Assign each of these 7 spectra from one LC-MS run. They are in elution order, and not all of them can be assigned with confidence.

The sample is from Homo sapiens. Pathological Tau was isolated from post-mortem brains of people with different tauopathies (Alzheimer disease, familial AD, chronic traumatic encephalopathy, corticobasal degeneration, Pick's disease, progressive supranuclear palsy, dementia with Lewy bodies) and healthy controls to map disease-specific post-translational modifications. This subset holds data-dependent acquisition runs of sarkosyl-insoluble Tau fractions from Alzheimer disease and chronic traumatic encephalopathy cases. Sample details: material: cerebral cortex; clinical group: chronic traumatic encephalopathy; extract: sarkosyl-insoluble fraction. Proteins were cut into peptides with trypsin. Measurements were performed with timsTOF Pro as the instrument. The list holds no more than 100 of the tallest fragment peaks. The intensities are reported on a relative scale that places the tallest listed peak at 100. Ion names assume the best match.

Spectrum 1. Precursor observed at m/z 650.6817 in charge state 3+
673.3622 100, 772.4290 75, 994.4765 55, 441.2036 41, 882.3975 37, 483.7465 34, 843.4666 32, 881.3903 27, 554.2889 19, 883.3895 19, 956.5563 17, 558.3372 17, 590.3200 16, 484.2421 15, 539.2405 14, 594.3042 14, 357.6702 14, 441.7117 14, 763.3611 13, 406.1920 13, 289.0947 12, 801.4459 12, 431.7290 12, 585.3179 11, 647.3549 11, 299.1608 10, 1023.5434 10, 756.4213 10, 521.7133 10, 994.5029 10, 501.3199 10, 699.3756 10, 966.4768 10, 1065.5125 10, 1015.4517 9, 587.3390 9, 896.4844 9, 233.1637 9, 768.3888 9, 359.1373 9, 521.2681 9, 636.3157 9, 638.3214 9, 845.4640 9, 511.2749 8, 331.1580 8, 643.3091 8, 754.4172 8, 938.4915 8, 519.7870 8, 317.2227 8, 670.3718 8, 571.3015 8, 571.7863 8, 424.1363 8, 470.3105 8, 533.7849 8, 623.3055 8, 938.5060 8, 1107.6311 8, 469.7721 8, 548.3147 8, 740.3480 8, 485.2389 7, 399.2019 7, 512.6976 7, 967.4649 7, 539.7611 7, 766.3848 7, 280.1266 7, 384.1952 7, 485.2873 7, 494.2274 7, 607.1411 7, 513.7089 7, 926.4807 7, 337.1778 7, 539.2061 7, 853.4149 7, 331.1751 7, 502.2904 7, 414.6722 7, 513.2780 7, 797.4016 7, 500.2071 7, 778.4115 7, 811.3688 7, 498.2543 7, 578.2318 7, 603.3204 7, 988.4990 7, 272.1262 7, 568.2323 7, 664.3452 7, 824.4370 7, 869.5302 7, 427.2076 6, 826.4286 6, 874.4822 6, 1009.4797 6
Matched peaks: 501.3199 is y4; 558.3372 is y5 +G; 673.3622 is y6 +N(deam); 772.4290 is y7 +V; 843.4666 is y8 +A; 956.5563 is y9 +L; 289.0947 is b3 +C(pam)GG; 539.2405 is b5 +LH; 881.3903 is b9; 441.2036 is b9(2+); 994.4765 is b10 +I; 554.2889 is b11(2+) +L; 826.4286 is y8-NH3; 766.3848 is b16-NH3(2+); 966.4768 is a10; 272.1262 is int. VGD
What it could be:
* C(pam)GGLHVGDAILAVN(deam)GVNLR - very high
PTMs: propionamide on C1 and deamidation on N14
Formula: C83H140N26O26S
Explained intensity: 37%
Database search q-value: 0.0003
Measured neutral mass: 1949.023 Da
Residues the ladder does not order: C1-G3, L4-H5, V6-A9, V16-R19

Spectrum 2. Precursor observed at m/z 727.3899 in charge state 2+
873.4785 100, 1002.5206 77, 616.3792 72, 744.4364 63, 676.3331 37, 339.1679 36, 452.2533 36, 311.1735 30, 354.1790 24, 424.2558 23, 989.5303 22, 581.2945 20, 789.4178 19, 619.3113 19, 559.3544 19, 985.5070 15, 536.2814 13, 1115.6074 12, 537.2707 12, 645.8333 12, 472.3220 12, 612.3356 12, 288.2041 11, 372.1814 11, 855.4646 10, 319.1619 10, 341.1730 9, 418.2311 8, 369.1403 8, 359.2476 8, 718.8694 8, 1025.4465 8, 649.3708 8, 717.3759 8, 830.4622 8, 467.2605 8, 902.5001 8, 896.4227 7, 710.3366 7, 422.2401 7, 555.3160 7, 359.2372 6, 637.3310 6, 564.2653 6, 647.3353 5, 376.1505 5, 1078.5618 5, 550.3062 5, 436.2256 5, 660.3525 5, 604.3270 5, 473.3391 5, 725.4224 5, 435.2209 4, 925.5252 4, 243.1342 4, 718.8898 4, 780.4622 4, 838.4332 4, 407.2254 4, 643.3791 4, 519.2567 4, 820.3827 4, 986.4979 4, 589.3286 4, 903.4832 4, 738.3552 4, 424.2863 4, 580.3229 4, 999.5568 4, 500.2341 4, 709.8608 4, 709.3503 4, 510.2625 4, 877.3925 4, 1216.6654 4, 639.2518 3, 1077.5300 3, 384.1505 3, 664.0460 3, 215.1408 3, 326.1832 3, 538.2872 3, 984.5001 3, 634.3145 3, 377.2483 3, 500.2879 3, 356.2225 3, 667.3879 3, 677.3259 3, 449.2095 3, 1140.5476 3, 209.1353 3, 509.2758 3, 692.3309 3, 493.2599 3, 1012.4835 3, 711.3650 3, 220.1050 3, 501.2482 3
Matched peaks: 288.2041 is y2 +LR; 359.2372 is y3 +A; 472.3220 is y4 +I; 559.3544 is y5 +S; 616.3792 is y6 +G; 744.4364 is y7 +Q; 873.4785 is y8 +E; 1002.5206 is y9 +E; 1115.6074 is y10 +L; 339.1679 is b3 +(pyro)-ENL; 452.2533 is b4 +L; 581.2945 is b5 +E; 710.3366 is b6 +E; 855.4646 is y8-H2O; 984.5001 is y9-H2O; 985.5070 is y9-NH3; 493.2599 is y9-NH3(2+); 435.2209 is b4-NH3; 564.2653 is b5-NH3; 692.3309 is b6-H2O; 820.3827 is b7-H2O; 877.3925 is b8-H2O; 1077.5300 is b10-H2O; 311.1735 is a3; 424.2558 is a4; 718.8694 is precursor-NH3(2+); 215.1408 is int. LE-CO; 243.1342 is int. LE; 500.2341 is int. LEEQ
What it could be:
* (pyro)-ENLLEEQGSIALR - moderate
Measured neutral mass: 1452.765 Da

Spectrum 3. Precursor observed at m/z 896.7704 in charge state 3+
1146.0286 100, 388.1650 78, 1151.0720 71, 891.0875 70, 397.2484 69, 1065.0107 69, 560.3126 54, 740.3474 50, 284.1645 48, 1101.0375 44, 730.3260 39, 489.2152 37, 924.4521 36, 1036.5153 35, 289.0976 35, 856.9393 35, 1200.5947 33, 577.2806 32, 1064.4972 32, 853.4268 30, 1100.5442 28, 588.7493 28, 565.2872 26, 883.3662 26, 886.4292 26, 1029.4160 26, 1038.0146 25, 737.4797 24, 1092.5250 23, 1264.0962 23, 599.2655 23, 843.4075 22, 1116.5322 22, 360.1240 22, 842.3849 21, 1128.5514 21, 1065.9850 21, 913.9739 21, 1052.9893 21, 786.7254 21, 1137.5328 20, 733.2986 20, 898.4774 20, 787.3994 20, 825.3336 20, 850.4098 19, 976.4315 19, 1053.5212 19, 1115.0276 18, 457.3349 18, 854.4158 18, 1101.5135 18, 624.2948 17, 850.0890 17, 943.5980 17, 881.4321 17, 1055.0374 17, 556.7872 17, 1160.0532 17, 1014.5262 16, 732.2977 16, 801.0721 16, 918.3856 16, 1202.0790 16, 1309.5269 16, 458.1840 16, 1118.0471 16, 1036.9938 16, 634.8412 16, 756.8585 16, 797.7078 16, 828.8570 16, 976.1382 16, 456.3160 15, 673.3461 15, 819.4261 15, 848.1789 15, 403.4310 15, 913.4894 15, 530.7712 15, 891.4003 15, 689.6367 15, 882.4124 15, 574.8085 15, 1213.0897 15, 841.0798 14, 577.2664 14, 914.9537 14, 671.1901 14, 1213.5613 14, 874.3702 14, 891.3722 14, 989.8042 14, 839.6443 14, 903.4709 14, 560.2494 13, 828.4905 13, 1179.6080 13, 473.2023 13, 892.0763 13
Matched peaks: 456.3160 is y4; 737.4797 is y7 +PLA; 856.9393 is y15(2+); 913.4894 is y16(2+) +L; 1036.5153 is y18(2+) +DM; 1100.5442 is y19(2+) +Q; 1151.0720 is y20(2+) +T; 1200.5947 is y21(2+) +V; 289.0976 is b2 +C(pam)N; 388.1650 is b3 +V; 489.2152 is b4 +T; 732.2977 is b6 +QD; 976.4315 is b8 +ML; 874.3702 is b14(2+); 599.2655 is b5-H2O; 891.0875 is precursor-NH3(3+); 1101.0375 is y19(2+) iso1
What it could be:
* C(pam)NVTQDMLC(pam)THEETFGPLAPVIK - high
PTMs: propionamide on C1 and propionamide on C9
Formula: C116H186N30O37S3
Explained intensity: 24%
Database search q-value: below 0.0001
Measured neutral mass: 2687.289 Da
Peptide ends: one end was not made by the enzyme
Residues the ladder does not order: C1-N2, C9-T14, F15-G16, P17-A19, P20-K23

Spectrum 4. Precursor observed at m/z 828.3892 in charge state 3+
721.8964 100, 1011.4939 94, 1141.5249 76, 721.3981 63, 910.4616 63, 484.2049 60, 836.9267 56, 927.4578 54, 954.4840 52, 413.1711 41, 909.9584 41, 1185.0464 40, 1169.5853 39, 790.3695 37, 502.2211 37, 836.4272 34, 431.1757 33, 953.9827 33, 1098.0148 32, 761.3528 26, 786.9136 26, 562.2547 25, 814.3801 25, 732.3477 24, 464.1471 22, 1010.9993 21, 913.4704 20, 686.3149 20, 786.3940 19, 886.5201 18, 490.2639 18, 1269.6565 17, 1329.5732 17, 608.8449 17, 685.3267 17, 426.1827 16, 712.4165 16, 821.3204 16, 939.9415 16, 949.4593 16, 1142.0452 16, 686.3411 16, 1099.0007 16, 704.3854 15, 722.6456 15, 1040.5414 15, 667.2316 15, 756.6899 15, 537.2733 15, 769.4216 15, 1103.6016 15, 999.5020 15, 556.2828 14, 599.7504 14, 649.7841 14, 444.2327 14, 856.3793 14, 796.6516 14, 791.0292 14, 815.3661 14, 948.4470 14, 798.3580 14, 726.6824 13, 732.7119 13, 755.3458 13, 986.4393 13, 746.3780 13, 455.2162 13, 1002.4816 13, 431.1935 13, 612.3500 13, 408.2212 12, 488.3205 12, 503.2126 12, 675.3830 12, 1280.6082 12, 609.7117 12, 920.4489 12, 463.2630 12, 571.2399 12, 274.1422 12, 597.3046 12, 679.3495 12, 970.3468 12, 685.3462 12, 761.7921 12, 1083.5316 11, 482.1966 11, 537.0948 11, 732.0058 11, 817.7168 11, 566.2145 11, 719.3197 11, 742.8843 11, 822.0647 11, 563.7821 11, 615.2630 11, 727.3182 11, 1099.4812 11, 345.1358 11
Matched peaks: 488.3205 is y4; 913.4704 is y7 +NHC(pam); 742.8843 is y12(2+); 786.3940 is y13(2+) +S; 836.9267 is y14(2+) +T; 910.4616 is y15(2+) +F; 953.9827 is y16(2+) +S; 1011.4939 is y17(2+) +D; 1142.0452 is y19(2+) +SC(pam); 1002.4816 is y17-H2O(2+); 954.4840 is y16(2+) iso1
What it could be:
* LSSC(pam)DSFTSTIN(deam)ELNHC(pam)LSLR - low
Measured neutral mass: 2482.146 Da

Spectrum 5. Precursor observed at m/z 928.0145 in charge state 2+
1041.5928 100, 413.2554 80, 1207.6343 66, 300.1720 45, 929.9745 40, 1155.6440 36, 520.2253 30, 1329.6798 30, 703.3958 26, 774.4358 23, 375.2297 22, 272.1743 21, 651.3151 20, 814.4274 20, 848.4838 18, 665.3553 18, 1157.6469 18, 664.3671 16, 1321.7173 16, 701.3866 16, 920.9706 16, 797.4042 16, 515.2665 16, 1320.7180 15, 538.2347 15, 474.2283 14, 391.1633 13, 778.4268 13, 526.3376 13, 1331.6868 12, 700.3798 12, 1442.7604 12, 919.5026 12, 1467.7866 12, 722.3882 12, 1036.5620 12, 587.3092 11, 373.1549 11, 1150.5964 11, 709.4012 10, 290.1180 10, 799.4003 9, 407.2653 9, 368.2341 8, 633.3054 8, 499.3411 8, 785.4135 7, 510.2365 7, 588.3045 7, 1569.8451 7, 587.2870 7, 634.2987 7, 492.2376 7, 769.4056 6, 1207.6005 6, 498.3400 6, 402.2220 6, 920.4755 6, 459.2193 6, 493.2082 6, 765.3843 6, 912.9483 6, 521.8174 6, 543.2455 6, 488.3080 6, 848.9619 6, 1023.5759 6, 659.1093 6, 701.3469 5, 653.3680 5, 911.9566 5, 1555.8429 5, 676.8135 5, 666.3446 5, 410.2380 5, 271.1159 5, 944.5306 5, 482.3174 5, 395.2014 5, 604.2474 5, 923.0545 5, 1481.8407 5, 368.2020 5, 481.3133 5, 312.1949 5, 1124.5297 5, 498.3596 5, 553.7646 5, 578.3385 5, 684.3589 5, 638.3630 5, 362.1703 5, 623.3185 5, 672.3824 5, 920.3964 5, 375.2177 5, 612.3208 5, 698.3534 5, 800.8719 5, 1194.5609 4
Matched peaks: none
What it could be: unassigned
Measured neutral mass: 1854.014 Da

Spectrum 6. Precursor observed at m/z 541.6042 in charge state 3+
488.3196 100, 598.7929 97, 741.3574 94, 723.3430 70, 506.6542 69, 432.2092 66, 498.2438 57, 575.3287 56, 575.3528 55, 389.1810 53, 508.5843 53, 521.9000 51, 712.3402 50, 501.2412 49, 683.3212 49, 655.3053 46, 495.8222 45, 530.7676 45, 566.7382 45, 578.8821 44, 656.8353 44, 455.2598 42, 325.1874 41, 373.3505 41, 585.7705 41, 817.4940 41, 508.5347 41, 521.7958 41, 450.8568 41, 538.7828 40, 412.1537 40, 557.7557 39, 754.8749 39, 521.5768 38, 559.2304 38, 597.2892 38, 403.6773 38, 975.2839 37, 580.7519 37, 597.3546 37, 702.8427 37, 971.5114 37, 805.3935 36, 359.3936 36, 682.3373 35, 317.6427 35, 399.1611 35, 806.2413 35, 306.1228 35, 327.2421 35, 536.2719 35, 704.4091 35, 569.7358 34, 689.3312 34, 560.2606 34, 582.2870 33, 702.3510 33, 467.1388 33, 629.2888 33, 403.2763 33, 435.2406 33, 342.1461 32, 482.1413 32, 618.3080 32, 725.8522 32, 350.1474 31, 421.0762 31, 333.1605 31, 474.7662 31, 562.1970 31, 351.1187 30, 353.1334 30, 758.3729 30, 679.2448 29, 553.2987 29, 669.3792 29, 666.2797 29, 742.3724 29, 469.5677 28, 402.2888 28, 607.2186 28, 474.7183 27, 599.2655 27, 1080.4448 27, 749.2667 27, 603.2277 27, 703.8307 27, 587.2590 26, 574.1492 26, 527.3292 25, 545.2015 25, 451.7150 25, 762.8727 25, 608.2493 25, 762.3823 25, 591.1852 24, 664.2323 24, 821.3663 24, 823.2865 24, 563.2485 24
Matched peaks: 488.3196 is y4; 575.3528 is y5 +S; 817.4940 is y7 +LE; 655.3053 is y11(2+); 762.3823 is y13(2+) +TL; 508.5843 is y13(3+); 482.1413 is b4; 702.8427 is y12-H2O(2+)
What it could be:
* VTLDPVQLESSLLR and an iron(III) ion in place of three protons (+52.911 Da), position not fixed by the fragments - low
Measured neutral mass: 1621.791 Da

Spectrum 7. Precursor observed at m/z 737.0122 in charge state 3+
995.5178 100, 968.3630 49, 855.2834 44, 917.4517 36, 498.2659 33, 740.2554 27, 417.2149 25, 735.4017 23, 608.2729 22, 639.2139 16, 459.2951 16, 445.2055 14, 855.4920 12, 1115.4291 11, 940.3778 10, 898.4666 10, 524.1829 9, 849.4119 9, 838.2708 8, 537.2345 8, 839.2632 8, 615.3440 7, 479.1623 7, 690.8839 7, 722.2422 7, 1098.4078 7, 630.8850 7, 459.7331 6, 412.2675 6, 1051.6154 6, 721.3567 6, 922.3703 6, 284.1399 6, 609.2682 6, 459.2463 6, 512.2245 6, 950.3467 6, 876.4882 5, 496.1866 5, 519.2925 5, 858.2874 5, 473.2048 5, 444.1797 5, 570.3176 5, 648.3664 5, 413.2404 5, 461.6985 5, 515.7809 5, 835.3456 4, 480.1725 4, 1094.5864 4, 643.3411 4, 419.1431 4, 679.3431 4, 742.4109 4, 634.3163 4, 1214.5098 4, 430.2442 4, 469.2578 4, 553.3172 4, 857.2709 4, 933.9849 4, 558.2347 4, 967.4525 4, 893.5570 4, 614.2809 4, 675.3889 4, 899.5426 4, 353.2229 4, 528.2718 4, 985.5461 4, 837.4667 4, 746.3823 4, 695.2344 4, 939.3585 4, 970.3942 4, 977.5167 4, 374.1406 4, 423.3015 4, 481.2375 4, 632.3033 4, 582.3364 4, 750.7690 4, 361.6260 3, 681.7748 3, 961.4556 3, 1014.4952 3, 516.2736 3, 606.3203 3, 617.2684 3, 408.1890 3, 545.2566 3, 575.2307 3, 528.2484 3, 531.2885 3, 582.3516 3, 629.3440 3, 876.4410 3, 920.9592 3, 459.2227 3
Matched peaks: 459.2951 is y4; 735.4017 is y6 +FE; 898.4666 is y7 +Y; 995.5178 is y8 +P; 498.2659 is y8(2+); 1094.5864 is y9 +V; 524.1829 is b4; 639.2139 is b5 +D; 740.2554 is b6 +T; 855.2834 is b7 +D; 968.3630 is b8 +L; 1115.4291 is b9 +F; 1214.5098 is b10 +V; 570.3176 is y5-H2O; 977.5167 is y8-H2O; 722.2422 is b6-H2O; 838.2708 is b7-NH3; 950.3467 is b8-H2O; 1098.4078 is b9-NH3; 496.1866 is a4; 940.3778 is a8; 408.1890 is int. PYF; 480.1725 is int. SNYD; 537.2345 is int. PYFE; 608.2729 is int. PYFEA; 721.3567 is int. PYFEAI
What it could be:
* (fo)-MSNYDTDLFVPYFEAIQK - moderate
Measured neutral mass: 2208.015 Da